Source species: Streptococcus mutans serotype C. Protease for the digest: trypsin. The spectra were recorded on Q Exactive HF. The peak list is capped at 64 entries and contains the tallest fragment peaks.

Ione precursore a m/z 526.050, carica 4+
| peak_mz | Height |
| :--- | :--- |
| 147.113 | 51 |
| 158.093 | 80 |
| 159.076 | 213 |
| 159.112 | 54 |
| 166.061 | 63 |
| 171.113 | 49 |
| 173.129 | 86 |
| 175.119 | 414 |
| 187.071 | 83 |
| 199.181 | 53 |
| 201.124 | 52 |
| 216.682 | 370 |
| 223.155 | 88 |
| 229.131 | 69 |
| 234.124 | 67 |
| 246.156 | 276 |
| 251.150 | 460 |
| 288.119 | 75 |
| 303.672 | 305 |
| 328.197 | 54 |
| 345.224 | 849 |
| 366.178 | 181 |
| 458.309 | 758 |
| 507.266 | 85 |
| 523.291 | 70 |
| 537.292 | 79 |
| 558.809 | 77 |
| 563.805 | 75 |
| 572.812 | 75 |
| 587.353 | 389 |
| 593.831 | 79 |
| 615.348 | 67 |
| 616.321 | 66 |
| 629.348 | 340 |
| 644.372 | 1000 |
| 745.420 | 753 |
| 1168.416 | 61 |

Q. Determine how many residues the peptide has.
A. Length: 19 residues.

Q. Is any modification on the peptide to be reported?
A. No, there is none to report.

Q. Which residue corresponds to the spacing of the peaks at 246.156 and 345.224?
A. The gap amounts to 99.068; the matching residue is valine (V) at residue mass 99.068.

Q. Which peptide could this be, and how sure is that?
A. LHDLHKESILAVTGEIVAR
Probability: 99%
Also possible: -

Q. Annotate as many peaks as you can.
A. 644.37 (y6), 345.22 (y3), 458.31 (y4), 745.42 (y7), 251.15 (b2), 175.12 (y1), 587.35 (y5), 629.35 (b11^2+), 246.16 (y2), 159.08 (int TG), 366.18 (b3), 223.16 (a2), 173.13 (int SI-28), 187.07 (int GE), 158.09 (y1-17), 537.29 (b9^2+), 593.83 (b10^2+), 288.12 (int TGE), 229.13 (y2-17), 616.32 (b5), 328.20 (y3-17), 201.12 (int SI), 171.11 (int AV)

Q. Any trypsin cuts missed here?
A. Yes; the enzyme missed 1, after K6.